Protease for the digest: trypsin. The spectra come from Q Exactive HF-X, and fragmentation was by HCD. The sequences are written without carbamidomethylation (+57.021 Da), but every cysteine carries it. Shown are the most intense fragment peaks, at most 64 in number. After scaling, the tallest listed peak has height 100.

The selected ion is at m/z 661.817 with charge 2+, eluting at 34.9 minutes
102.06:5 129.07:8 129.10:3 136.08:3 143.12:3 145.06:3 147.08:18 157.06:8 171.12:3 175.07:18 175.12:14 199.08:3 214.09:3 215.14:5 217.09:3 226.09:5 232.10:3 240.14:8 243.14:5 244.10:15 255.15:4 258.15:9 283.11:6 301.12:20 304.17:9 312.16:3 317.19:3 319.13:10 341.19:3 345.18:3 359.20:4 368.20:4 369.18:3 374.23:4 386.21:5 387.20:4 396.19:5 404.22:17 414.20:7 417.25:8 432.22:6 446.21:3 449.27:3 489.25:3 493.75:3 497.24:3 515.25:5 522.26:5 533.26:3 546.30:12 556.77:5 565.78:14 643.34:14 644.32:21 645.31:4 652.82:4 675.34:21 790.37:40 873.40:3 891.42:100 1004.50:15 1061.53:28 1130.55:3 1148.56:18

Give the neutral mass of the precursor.
The m/z less the proton mass (1.00728), all multiplied by 2, is 1321.619 Da.

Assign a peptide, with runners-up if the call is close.
SSSGLTDEEIER
Assignment confidence: almost certain, 99%

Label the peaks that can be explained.
y1 at 175.12, y2 at 304.17, y3 at 417.25, y4 at 546.30, y5 at 675.34, y6 at 790.37, y7 at 891.42, y7++ at 446.21, y8 at 1004.50, y9 at 1061.53, y10 at 1148.56, b2 at 175.07, b4 at 319.13, b5 at 432.22, b6 at 533.26, y7-H2O at 873.40, y8-H2O++ at 493.75, y9-H2O++ at 522.26, y10-H2O at 1130.55, y10-H2O++ at 565.78, b2-H2O at 157.06, b3-H2O at 244.10, b4-H2O at 301.12, b5-H2O at 414.20, a2 at 147.08, a5 at 404.22, precursor-H2O++ at 652.82, int(GL-CO) at 143.12, int(SG) at 145.06, int(GL) at 171.12, int(TD-H2O) at 199.08, int(SSG-H2O) at 214.09, int(LT) at 215.14, int(TD) at 217.09, int(SSG) at 232.10, int(SGL-H2O) at 240.14, int(EI) at 243.14, int(SGL) at 258.15, int(SSGL) at 345.18, int(SGLT) at 359.20, int(GLTD) at 387.20, imm E at 102.06

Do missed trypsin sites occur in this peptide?
No, none.

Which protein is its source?
Chaperone protein DnaK (dnaK, A0A1D2KP24, Brochothrix thermosphacta), residues 473 to 484.